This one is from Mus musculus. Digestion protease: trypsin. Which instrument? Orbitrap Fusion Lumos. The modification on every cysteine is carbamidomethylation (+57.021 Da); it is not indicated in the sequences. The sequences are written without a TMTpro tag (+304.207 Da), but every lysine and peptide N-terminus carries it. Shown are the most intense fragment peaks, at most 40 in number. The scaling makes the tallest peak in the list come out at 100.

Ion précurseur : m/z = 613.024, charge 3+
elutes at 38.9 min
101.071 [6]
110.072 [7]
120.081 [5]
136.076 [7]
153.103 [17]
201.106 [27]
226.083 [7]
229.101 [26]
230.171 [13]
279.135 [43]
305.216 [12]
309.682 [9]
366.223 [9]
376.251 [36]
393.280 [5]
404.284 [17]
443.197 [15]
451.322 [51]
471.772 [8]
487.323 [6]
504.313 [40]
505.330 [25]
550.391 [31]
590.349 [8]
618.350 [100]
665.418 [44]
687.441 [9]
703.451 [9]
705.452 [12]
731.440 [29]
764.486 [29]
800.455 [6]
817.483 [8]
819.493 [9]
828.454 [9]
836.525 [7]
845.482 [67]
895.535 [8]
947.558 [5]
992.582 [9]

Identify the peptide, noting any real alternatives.
AQNLNPMVDVK
Estimated confidence: 99%
Other contenders: none

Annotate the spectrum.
[(101.071, "immonium Q"), (201.106, "internal PM-CO"), (229.101, "internal PM"), (305.216, "intact tag"), (376.251, "b1"), (443.197, "internal PMVD"), (451.322, "y1"), (504.313, "b2"), (550.391, "y2"), (618.350, "b3"), (665.418, "y3"), (731.440, "b4"), (764.486, "y4"), (817.483, "a5"), (828.454, "b5-NH3"), (845.482, "b5"), (895.535, "y5"), (992.582, "y6")]

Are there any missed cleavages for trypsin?
Missed cleavages: none.

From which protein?
SUMO-activating enzyme subunit 1 (Sae1, Q9R1T2), residues 103 to 113.

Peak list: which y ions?
y1, y2, y3, y4, y5 and y6.

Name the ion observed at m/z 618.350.
Peak m/z 618.350 -> b3: the first 3 residues (AQN), charge 1+.